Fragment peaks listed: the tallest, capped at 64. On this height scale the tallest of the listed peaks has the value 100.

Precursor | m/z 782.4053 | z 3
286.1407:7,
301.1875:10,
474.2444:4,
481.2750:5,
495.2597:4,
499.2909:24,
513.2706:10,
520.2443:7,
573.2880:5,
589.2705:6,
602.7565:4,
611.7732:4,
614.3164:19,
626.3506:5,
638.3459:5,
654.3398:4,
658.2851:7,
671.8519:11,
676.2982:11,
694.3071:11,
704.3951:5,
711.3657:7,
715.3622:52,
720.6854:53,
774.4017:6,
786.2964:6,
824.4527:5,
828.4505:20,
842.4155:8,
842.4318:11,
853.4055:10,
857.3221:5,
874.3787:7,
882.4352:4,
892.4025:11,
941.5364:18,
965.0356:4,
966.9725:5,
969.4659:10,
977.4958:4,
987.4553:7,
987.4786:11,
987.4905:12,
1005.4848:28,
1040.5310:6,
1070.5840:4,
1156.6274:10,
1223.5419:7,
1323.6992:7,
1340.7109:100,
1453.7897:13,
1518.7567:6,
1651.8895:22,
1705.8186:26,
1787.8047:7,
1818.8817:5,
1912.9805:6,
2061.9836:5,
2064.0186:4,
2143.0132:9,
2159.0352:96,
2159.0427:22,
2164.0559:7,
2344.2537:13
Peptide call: VDAFSSSPTIPSSQLITDPTPGK - 0.99
Calculated mass: 2344.1798 Da
Mass error: +6.1 ppm
Explained intensity: 49%
Cleavages seen: 13 of 22
Source protein: Thiol-activated cytolysin (D1632_04110, A0A3M7LGC3)
Residues: 124-146
Neutral mass: 2344.194 Da
Order taken from the database: V1-A3, P8-T9, P11-S12, S13-Q14, P19-T20, P21-K23
Identified fragments:
m/z 286.1407: b3
m/z 301.1875: y3
m/z 481.2750: y5-H2O
m/z 499.2909: y5
m/z 513.2706: internal PSSQL
m/z 520.2443: b5
m/z 589.2705: b6-H2O
m/z 614.3164: y6
m/z 626.3506: internal PSSQLI
m/z 676.2982: b7-H2O
m/z 694.3071: b7
m/z 715.3622: y7
m/z 828.4505: y8
m/z 892.4025: b9
m/z 941.5364: y9
m/z 977.4958: a10
m/z 987.4786: b10-H2O
m/z 1005.4848: b10
m/z 1156.6274: y11
m/z 1323.6992: y13-NH3
m/z 1340.7109: y13
m/z 1453.7897: y14
m/z 1651.8895: y16
m/z 1912.9805: y19

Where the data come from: The biological source of the sample is Chryseobacterium nematophagum. The sample: material: culture supernatant (secreted proteins); genotype: wild type; time: overnight culture; extract: TCA precipitation. The digesting enzyme was trypsin. What were the spectra measured on? timsTOF HT.